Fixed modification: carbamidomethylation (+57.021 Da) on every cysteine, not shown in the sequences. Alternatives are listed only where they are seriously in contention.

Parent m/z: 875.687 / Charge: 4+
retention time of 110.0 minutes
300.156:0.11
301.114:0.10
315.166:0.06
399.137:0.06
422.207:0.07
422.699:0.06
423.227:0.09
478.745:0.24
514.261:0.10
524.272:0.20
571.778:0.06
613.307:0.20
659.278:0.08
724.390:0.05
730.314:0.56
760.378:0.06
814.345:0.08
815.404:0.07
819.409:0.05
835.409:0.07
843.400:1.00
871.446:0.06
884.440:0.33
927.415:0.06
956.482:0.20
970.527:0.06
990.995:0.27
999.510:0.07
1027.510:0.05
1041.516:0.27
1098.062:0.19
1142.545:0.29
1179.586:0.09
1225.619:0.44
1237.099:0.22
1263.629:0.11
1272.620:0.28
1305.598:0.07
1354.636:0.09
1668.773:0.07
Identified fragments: b8 = 843.40; b7 = 730.31; y10 = 1225.62; y15(2+) = 884.44; b11 = 1142.55; y22(2+) = 1272.62; y18(2+) = 1041.52; y17(2+) = 991.00; b9(2+) = 478.75; y21(2+) = 1237.10; y4 = 524.27; y10(2+) = 613.31; b9 = 956.48; y19(2+) = 1098.06; int DAL = 300.16; y22-H2O(2+) = 1263.63; b10(2+) = 514.26; y11 = 1354.64; y3 = 423.23; y20(2+) = 1179.59; b6 = 659.28; b8(2+) = 422.21; b30-NH3(2+) = 1668.77; b12 = 1305.60; y8 = 999.51; a8 = 815.40; b14(2+) = 760.38; int TNV = 315.17; y7 = 871.45; b11(2+) = 571.78; b10 = 1027.51; y6 = 724.39
Best hit: HTAAYDALIADYLTNVVGEKEPEQFTVTFEK (confidence 99%)
Calculated mass: 3498.7195 Da | Cleavages seen: 17 of 30 | Protein match: Bifunctional purine biosynthesis protein PurH (purH, P12048) | Residues: 179-209 | Protein's organism: Bacillus subtilis | Order not shown by the fragments: H1-D6, N15-V16, V17-K20, P22-E23, T26-V27, F29-K31

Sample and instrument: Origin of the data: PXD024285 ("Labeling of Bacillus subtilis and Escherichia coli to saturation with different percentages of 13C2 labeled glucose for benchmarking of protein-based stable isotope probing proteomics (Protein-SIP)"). Species in the dataset: Escherichia coli and Bacillus subtilis subsp. subtilis 6051-HGW. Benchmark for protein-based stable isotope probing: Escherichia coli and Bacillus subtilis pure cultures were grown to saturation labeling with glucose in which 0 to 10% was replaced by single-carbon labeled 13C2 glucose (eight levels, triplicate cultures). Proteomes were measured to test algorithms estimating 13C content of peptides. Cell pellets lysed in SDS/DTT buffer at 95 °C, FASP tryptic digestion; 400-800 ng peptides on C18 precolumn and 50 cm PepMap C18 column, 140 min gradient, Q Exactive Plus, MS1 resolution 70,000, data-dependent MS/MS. Sample details: strain: ATCC 6051; material: cells; medium: Bacillus minimal medium with glucose; treatment: glucose-2-13C labeling; dose: 0% 13C2 glucose (natural abundance). Enzyme: trypsin. The measurements used Q Exactive Plus as the mass spectrometer and HCD for fragmentation.